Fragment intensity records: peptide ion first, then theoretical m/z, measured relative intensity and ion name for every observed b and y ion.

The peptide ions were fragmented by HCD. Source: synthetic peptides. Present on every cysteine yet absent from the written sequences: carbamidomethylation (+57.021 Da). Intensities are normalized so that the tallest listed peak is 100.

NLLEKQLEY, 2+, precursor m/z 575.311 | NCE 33
182.081 = 100.00 = y1
228.134 = 79.98 = b2
311.124 = 6.15 = y2
341.218 = 43.55 = b3
363.711 = 1.71 = b6 2+
420.253 = 0.56 = b7 2+
424.208 = 1.86 = y3
470.261 = 11.15 = b4
484.774 = 3.25 = b8 2+
518.290 = 0.55 = y8 2+
552.266 = 7.70 = y4
598.356 = 6.43 = b5
680.361 = 24.76 = y5
726.414 = 22.69 = b6
809.404 = 20.10 = y6
839.499 = 10.38 = b7
922.488 = 29.27 = y7
968.541 = 7.33 = b8
1035.572 = 0.57 = y8

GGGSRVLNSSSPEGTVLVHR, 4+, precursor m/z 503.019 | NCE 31
115.050 = 8.29 = b2
175.119 = 13.96 = y1
262.669 = 7.34 = y4 2+
312.178 = 18.03 = y2
314.182 = 4.74 = b7 2+
336.526 = 23.28 = y9 3+
365.537 = 2.97 = y10 3+
371.204 = 3.88 = b8 2+
391.238 = 5.62 = y7 2+
411.246 = 32.96 = y3
414.720 = 4.08 = b9 2+
415.205 = 8.88 = b5
455.759 = 6.47 = y8 2+
504.285 = 100.00 = y9 2+
514.273 = 16.30 = b6
524.330 = 39.84 = y4
547.801 = 25.39 = y10 2+
591.317 = 6.37 = y11 2+
623.399 = 16.98 = y5
627.357 = 23.29 = b7
634.833 = 7.15 = y12 2+
691.855 = 2.84 = y13 2+
724.446 = 5.36 = y6
741.400 = 15.22 = b8
781.468 = 35.96 = y7
828.432 = 6.03 = b9
910.510 = 16.60 = y8
915.464 = 5.19 = b10
1002.496 = 7.50 = b11
1007.563 = 12.77 = y9

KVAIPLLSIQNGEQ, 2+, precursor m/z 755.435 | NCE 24
147.076 = 47.12 = y1
228.171 = 3.43 = b2
276.119 = 4.85 = y2
299.208 = 6.93 = b3
333.140 = 7.90 = y3
411.776 = 0.34 = b8 2+
412.292 = 100.00 = b4
447.183 = 15.76 = y4
509.345 = 2.00 = b5
532.347 = 0.42 = b10 2+
575.242 = 17.58 = y5
589.369 = 1.44 = b11 2+
617.880 = 4.98 = b12 2+
622.429 = 12.71 = b6
682.401 = 10.41 = b13 2+
688.326 = 8.11 = y6
735.513 = 41.41 = b7
775.358 = 22.58 = y7
822.545 = 8.69 = b8
888.442 = 6.75 = y8
935.629 = 10.35 = b9
1001.526 = 1.00 = y9
1063.687 = 11.76 = b10
1098.579 = 53.22 = y10
1177.730 = 5.83 = b11
1211.663 = 3.10 = y11
1234.752 = 3.93 = b12
1282.700 = 1.06 = y12
1363.794 = 11.55 = b13

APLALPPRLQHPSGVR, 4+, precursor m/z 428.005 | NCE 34
169.097 = 13.84 = b2
175.119 = 20.83 = y1
258.150 = 25.02 = y5 2+
282.181 = 14.72 = b3
326.680 = 1.80 = y6 2+
331.209 = 5.84 = y3
415.239 = 29.10 = y11 3+
418.241 = 20.54 = y4
452.933 = 3.06 = y12 3+
514.307 = 1.80 = y14 3+
515.294 = 21.66 = y5
525.302 = 2.75 = y9 2+
573.828 = 22.81 = y10 2+
622.355 = 100.00 = y11 2+
678.897 = 20.25 = y12 2+
714.415 = 26.93 = y13 2+
770.957 = 5.33 = y14 2+
893.495 = 1.83 = y8

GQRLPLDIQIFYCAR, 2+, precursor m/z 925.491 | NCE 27
175.119 = 11.80 = y1
342.188 = 9.86 = b3
455.272 = 9.12 = b4
716.318 = 3.54 = y5
780.436 = 100.00 = b7
957.461 = 2.65 = y7
1070.545 = 92.77 = y8
1395.709 = 15.66 = y11
1508.793 = 3.75 = y12

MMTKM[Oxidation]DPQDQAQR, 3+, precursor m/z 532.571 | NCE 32
175.119 = 15.71 = y1
263.088 = 22.27 = b2
303.178 = 10.80 = y2
364.136 = 3.65 = b3
374.215 = 31.71 = y3
377.650 = 3.51 = b6 2+
421.709 = 49.58 = y7 2+
426.177 = 2.97 = b7 2+
490.206 = 1.82 = b8 2+
502.273 = 51.76 = y4
547.719 = 1.08 = b9 2+
616.788 = 18.36 = y10 2+
617.300 = 100.00 = y5
639.266 = 1.68 = b5
667.312 = 63.04 = y11 2+
732.832 = 44.19 = y12 2+
745.359 = 19.27 = y6
754.293 = 29.30 = b6
842.411 = 66.41 = y7
957.438 = 15.44 = y8
1104.474 = 13.94 = y9

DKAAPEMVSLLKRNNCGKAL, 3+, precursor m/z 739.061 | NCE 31
132.102 = 2.33 = y1
203.139 = 2.54 = y2
244.129 = 21.19 = b2
315.166 = 21.91 = b3
331.234 = 1.55 = y3
386.203 = 23.94 = b4
388.255 = 2.26 = y4
548.286 = 2.60 = y5
687.388 = 3.89 = y12 2+
736.922 = 5.29 = y13 2+
776.372 = 2.63 = y7
802.442 = 9.72 = y14 2+
866.964 = 5.30 = y15 2+
915.490 = 100.00 = y16 2+
932.473 = 5.22 = y8
942.975 = 4.30 = b17 2+
951.008 = 34.50 = y17 2+
986.527 = 49.80 = y18 2+
1173.652 = 3.82 = y10
1373.768 = 4.61 = y12